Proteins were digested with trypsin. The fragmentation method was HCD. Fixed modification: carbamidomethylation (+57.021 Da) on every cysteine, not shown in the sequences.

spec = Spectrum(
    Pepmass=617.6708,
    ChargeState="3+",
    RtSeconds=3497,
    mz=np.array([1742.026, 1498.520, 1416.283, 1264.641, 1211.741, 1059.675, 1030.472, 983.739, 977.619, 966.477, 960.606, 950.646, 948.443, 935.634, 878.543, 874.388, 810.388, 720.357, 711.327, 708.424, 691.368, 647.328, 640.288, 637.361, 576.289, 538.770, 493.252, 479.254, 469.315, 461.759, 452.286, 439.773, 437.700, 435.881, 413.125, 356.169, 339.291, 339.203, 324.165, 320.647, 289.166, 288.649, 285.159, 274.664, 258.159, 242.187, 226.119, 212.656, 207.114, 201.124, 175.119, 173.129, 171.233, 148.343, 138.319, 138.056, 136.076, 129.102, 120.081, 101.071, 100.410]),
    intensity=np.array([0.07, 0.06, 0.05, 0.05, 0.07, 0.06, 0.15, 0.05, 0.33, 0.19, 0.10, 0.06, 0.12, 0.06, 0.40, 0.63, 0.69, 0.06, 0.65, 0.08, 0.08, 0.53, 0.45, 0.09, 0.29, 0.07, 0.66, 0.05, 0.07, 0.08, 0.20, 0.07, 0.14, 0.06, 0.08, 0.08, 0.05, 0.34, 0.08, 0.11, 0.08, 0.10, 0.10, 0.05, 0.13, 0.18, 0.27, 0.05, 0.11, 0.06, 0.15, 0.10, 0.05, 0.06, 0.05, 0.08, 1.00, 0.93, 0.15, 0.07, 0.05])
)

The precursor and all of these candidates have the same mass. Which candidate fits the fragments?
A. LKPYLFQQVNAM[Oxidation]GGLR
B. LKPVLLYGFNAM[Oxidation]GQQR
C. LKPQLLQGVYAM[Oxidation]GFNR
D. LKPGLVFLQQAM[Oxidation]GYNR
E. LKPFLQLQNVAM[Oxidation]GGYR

C, LKPQLLQGVYAM[Oxidation]GFNR.

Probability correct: 0.99
Peak labels: 136.076 Y immonium; 810.388 y7-CH4SO; 493.252 y4; 711.327 y6; 874.388 y7; 647.328 y6-CH4SO; 640.288 y5; 878.543 b8; 339.203 internal PQL; 977.619 b9; 576.289 y5-CH4SO; 226.119 internal PQ; 452.286 internal PQLL; 966.477 y9-CH4SO; 242.187 b2; 175.119 y1; 1030.472 y9; 120.081 F immonium; 437.700 y7^2+; 320.647 y5^2+; 960.606 b9-NH3; 288.649 y5-CH4SO^2+; 289.166 y2; 356.169 y6^2+; 324.165 y6-CH4SO^2+; 439.773 b8^2+; 101.071 Q immonium